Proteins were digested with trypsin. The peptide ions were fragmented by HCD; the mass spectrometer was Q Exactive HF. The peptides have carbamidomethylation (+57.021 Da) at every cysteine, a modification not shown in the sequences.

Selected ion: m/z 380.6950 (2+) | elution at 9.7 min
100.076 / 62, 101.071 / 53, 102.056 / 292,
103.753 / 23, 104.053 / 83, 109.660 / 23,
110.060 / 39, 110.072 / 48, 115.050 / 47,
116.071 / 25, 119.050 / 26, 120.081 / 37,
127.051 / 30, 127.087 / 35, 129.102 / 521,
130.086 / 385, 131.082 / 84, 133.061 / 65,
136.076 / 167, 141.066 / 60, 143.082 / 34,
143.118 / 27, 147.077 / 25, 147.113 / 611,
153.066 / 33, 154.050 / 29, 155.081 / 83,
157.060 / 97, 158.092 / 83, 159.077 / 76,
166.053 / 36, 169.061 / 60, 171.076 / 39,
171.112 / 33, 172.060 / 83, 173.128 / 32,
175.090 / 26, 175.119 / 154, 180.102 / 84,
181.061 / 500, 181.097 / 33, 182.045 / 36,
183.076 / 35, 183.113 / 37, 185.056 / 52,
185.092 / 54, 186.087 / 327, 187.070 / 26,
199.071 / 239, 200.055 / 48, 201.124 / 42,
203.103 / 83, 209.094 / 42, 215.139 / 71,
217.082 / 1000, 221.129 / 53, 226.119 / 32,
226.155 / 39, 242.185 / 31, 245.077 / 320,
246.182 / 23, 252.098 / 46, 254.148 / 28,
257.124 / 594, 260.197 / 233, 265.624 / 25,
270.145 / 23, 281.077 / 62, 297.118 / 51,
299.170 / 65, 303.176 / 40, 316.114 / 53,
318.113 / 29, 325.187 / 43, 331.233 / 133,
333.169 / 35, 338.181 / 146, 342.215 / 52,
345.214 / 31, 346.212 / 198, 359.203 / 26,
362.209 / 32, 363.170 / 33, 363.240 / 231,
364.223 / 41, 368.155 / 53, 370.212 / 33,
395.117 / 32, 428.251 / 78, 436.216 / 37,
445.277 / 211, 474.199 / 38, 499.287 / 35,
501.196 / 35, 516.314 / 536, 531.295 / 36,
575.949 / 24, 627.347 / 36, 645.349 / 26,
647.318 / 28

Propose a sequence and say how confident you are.
1. DEANAIK - 0.99

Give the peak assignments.
217.08 is a2; 147.11 is y1; 257.12 is int(ANA); 516.31 is y5; 129.10 is y1-H2O; 130.09 is y1-NH3; 245.08 is b2; 102.06 is Imm-E; 260.20 is y2; 445.28 is y4; 331.23 is y3; 428.25 is y4-NH3; 299.17 is int(NAI); 316.11 is b3; 627.35 is y6-H2O; 499.29 is y5-NH3; 501.20 is b5; 242.19 is y2-H2O

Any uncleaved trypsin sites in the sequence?
Missed cleavages: none.

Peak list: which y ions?
y1, y2, y3, y4 and y5.

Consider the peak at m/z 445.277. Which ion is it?
The peak at m/z 445.277 is assigned to y4, which represents the last 4 residues (NAIK), charge 1+.

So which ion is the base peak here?
m/z 217.082 is identified as a2, representing the first 2 residues (DE), charge 1+, minus CO.